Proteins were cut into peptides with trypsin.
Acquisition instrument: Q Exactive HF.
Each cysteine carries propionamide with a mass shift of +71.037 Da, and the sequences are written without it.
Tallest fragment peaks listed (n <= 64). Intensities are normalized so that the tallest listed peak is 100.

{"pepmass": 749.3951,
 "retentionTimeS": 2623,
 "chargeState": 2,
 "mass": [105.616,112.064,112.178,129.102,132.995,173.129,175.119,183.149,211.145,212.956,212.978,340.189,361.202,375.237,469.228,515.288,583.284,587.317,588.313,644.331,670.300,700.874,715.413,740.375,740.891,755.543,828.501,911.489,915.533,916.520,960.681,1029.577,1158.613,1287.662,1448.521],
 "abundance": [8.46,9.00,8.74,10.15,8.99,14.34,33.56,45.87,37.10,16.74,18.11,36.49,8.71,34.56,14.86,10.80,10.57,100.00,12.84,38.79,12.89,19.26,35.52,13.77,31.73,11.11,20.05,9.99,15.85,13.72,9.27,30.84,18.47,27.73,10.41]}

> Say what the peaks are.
{"175.12": "y1+", "375.24": "y3+", "587.32": "y5+", "715.41": "y6+", "828.50": "y7+", "915.53": "y8+", "1029.58": "y9+", "515.29": "y9++", "1158.61": "y10+", "1287.66": "y11+", "644.33": "y11++", "700.87": "y12++", "211.15": "b2+", "340.19": "b3+", "469.23": "b4+", "670.30": "b6+", "911.49": "b8+", "183.15": "a2+", "740.89": "p-NH3++"}

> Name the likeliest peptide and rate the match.
- PLEENSLKPDSLR | 0.99

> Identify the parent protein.
NADP-dependent oxidoreductase domain-containing protein (LOC788425, A0A3Q1MMT0), residues 85 to 97 (not unique: other genes encoding it, 1).

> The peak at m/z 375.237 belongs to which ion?
That's y3+ at m/z 375.237, in other words the last 3 residues (SLR), charge 1+.